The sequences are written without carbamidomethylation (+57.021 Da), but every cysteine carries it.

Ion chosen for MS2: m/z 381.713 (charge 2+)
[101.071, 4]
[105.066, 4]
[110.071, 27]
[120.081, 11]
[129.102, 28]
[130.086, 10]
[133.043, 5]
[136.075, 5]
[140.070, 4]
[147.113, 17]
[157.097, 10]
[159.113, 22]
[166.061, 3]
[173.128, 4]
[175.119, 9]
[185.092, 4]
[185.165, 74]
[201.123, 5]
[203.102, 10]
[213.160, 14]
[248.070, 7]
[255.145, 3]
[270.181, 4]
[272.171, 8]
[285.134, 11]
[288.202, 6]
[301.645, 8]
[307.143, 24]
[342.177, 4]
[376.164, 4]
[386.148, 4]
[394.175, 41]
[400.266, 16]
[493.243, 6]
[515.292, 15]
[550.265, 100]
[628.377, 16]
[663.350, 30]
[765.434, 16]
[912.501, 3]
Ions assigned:
147.113  y1
307.143  y2
394.175  y3
493.243  y4
550.265  y5
663.350  y6
213.160  b2
270.181  b3
129.102  y1-H2O
130.086  y1-NH3
376.164  y3-H2O
185.165  a2
157.097  int(GV)
248.070  int(SC)
133.043  C(cam) immonium
Potential peptides: {"VLGVSCK": 0.99}
Modified residues: only the fixed ones
Calculated mass: 761.4106 Da
Bond coverage: 6 of 6
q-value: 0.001

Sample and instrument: Organism: Xenopus laevis. Experimental condition: material: calvaria bone (frontoparietal); time: stage NF60 (metamorphic tadpole). Proteins were subjected to digestion with trypsin. Instrument = Q Exactive HF-X. Where isotope peaks gave a fragment's charge, it was converted to its singly charged m/z.